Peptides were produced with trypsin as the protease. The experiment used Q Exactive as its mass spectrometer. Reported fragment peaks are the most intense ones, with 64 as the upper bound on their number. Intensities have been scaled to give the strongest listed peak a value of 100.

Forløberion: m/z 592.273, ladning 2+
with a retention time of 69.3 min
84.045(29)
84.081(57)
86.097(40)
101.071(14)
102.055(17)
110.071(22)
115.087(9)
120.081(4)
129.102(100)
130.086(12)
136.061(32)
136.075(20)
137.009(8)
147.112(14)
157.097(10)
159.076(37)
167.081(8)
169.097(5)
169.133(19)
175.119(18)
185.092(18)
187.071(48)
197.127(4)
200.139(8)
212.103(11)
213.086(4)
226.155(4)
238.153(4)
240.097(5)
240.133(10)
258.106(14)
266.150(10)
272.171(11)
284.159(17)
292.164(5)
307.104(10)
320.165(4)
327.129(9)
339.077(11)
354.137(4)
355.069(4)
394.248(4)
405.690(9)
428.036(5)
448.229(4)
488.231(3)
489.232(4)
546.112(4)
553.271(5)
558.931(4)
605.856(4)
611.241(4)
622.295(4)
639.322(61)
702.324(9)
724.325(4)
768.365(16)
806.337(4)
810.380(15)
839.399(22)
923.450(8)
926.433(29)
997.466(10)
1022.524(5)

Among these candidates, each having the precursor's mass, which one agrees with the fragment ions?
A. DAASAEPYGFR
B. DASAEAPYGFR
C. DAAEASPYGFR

DAASAEPYGFR, labeled A.

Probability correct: 99%
Annotation:
639.322 → y5
187.071 → b2
159.076 → a2
926.433 → y8
84.045 → E-H2O immonium
839.399 → y7
136.075 → Y immonium
175.119 → y1
102.055 → E immonium
768.365 → y6
258.106 → b3
997.466 → y9
327.129 → b4-H2O
240.097 → b3-H2O
320.165 → y5 2+
120.081 → F immonium
622.295 → y5-NH3